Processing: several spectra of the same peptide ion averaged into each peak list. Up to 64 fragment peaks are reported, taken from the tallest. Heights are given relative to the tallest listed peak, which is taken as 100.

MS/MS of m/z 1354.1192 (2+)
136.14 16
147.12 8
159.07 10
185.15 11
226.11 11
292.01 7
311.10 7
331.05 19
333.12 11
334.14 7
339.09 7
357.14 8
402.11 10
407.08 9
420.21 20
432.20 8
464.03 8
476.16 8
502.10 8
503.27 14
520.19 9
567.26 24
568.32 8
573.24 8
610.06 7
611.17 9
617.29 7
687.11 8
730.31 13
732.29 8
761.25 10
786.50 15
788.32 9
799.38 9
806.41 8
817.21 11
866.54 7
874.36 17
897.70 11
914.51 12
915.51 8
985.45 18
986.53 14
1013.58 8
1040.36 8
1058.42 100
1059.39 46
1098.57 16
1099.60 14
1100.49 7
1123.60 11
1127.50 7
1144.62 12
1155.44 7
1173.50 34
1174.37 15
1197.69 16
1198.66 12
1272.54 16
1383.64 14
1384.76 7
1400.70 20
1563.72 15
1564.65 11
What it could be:
- IAGYDDNGPQLYQVDPSGSYFSWK (prob. 99%)
PTMs: none
Calculated mass: 2706.2238 Da
Share of listed intensity explained: 62%
Backbone bonds with an ion: 14 of 23
Residues the ladder does not order: I1-A2, G3-D5, D6-G8, P9-L11, P16-S17, G18-S19
Identified fragments: imm(Y) 136.14, y1 147.12, imm(W) 159.07, b2 185.15, y2 333.12, y3-H2O 402.11, y3 420.21, b5-H2O 502.10, b5 520.19, y4 567.26, y4 M+1 568.32, b6-H2O 617.29, y5 730.31, b7-NH3 732.29, b8-H2O 788.32, y6-H2O 799.38, b8 806.41, y7 874.36, b10-H2O 1013.58, y9-H2O 1040.36, y9 1058.42, y9 M+1 1059.39, b11-NH3 1127.50, b11 1144.62, y10-H2O 1155.44, y10 1173.50, y10 M+1 1174.37, y11 1272.54, y12-NH3 1383.64, y12-NH3 M+1 1384.76, y12 1400.70, y13 1563.72, y13 M+1 1564.65

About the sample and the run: Species: Zea mays. Fragmentation by HCD. The fragment scans are low resolution (about ±0.5 m/z).